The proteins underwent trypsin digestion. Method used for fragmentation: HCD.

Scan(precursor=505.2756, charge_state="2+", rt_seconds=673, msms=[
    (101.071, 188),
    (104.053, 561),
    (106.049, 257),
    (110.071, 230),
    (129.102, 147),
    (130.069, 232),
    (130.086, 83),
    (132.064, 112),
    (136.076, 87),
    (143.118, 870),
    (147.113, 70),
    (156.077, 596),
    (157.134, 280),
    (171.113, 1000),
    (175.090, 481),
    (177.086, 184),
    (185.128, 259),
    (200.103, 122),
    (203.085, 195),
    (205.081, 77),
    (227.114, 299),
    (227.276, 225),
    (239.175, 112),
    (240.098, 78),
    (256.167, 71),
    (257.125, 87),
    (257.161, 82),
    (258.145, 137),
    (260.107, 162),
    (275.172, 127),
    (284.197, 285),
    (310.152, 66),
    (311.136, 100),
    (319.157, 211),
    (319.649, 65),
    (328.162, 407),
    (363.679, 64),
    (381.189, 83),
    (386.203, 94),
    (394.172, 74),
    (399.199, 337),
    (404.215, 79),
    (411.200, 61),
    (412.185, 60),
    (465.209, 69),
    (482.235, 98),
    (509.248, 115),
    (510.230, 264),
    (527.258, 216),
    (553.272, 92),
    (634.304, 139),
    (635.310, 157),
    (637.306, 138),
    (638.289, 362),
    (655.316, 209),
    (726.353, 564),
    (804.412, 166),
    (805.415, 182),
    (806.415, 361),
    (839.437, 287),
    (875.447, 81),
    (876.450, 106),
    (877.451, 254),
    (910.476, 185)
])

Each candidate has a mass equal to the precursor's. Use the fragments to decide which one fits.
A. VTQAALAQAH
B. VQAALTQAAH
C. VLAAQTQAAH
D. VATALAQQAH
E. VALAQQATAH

VALAQQATAH, listed as E.

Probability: 99%
Assigned peaks: imm. Q at 101.071 | imm. H at 110.071 | a2+ at 143.118 | y1+ at 156.077 | int. AL-CO at 157.134 | b2+ at 171.113 | int. AL at 185.128 | int. AQ at 200.103 | y2+ at 227.114 | int. ALA at 256.167 | int. QQ at 257.125 | b3+ at 284.197 | y3-H2O+ at 310.152 | y6-H2O++ at 319.157 | y6-NH3++ at 319.649 | y3+ at 328.162 | y7++ at 363.679 | y4-H2O+ at 381.189 | y4+ at 399.199 | y5-H2O+ at 509.248 | y5-NH3+ at 510.230 | y5+ at 527.258 | y6-H2O+ at 637.306 | y6-NH3+ at 638.289 | y6+ at 655.316 | y7+ at 726.353 | y8+ at 839.437 | y9+ at 910.476